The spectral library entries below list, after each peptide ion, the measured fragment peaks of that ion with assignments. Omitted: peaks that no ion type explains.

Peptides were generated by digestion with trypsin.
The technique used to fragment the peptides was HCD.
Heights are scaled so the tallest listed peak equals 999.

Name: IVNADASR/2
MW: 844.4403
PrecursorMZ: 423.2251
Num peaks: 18
72.082 404 immonium V
86.097 999 immonium L/I
87.056 24 immonium N
88.040 36 immonium D
112.087 22 immonium R-NH3
158.093 67 y1-NH3
175.119 152 y1
185.165 497 a2
186.088 36 int. NA
213.160 128 b2
310.177 144 b3-NH3
333.189 201 y3
448.214 68 y4
519.252 90 y5
616.271 55 y6-NH3
633.296 480 y6
715.337 22 y7-NH3
732.365 122 y7
Match probability: 90%

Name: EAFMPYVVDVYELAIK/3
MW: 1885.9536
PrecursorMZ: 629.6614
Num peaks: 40
130.086 164 y1-NH3
136.076 999 immonium Y
147.113 374 y1
173.093 174 a2
183.077 87 b2-H2O
187.108 326 int. VD-CO
201.087 370 b2
215.103 306 int. VD
233.129 933 int. PY-CO
235.144 93 int. YV-CO
260.198 299 y2
261.124 837 int. PY
263.138 90 int. YV
265.119 98 int. YE-CO
293.113 513 int. YE
314.173 367 int. VVD
330.144 361 b3-H2O
331.235 385 y3
348.157 606 b3
360.191 500 int. PYV
378.165 97 int. DVY
406.197 291 int. YEL
444.320 405 y4
459.260 133 int. PYVV
461.189 237 b4-H2O
477.235 321 int. YVVD
479.198 238 b4
507.207 417 int. DVYE
558.236 99 b5-H2O
573.362 352 y5
574.288 401 int. PYVVD
576.245 106 b5
736.424 950 y6
739.315 203 b6
835.492 340 y7
838.385 124 b7
950.520 723 y8
1049.587 389 y9
1148.657 95 y10
1149.660 110 y10 13C
Match probability: 99%

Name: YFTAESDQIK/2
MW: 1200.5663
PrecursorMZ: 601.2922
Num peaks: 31
84.045 252 immonium E-H2O
84.082 114 immonium K-NH3
86.097 344 immonium L/I
101.072 106 immonium Q
102.056 182 immonium E
120.081 484 immonium F
129.103 105 y1-H2O
130.087 78 y1-NH3
136.076 999 immonium Y
145.097 54 int. TA-CO
147.113 127 y1
173.093 51 int. TA
221.130 34 int. FT-CO
244.093 58 int. DQ
249.123 39 int. FT
260.196 60 y2
283.144 595 a2
311.139 123 b2
313.114 34 int. SDQ-H2O
331.125 66 int. SDQ
371.230 36 y3-NH3
388.255 46 y3
394.177 29 b3-H2O
412.187 26 b3
503.282 42 y4
510.757 44 y9-H2O 2+
590.315 100 y5
719.357 122 y6
790.391 154 y7
873.424 30 y8-H2O
891.442 300 y8
Match probability: 99%

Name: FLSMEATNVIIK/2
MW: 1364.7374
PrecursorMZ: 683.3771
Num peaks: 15
102.055 61 immonium E
104.053 63 immonium M
120.081 999 immonium F
129.103 169 y1-H2O
130.086 136 y1-NH3
147.113 166 y1
233.165 440 a2
260.197 61 y2
261.160 133 b2
348.193 95 b3
373.281 55 y3
758.474 73 y7
887.521 120 y8
1018.556 51 y9
1105.591 133 y10
Match probability: 99%